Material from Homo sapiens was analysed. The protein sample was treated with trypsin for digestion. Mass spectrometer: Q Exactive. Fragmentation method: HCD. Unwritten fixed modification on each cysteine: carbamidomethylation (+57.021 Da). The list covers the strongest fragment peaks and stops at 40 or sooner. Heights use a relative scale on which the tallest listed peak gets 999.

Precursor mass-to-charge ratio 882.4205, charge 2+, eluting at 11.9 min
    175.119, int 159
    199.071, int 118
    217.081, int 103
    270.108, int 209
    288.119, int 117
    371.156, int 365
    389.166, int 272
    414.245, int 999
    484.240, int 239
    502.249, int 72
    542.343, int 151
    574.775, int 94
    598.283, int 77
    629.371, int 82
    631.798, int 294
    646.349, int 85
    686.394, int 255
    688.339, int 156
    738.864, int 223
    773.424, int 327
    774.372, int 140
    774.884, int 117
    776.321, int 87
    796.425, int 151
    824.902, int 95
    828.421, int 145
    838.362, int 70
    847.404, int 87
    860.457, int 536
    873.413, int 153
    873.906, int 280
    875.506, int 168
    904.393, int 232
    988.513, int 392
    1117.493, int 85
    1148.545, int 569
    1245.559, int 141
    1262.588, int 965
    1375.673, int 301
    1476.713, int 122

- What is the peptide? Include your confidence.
  1) DTATLNCQSSGSKPAAR [0.99]

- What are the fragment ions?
  y(1)+	175.119
y(4)+	414.245
y(5)+	542.343
y(6)+	629.371
y(7)+	686.394
y(8)+	773.424
y(9)+	860.457
y(10)+	988.513
y(11)+	1148.545
y(11)++	574.775
y(12)+	1262.588
y(12)++	631.798
y(13)+	1375.673
y(13)++	688.339
y(14)+	1476.713
y(14)++	738.864
y(16)++	824.902
b(2)+	217.081
b(3)+	288.119
b(4)+	389.166
b(5)+	502.249
b(7)+	776.321
y(12)-NH3+	1245.559
b(2)-H2O+	199.071
b(3)-H2O+	270.108
b(4)-H2O+	371.156
b(5)-H2O+	484.240
b(6)-H2O+	598.283
parent-H2O++	873.413
parent-NH3++	873.906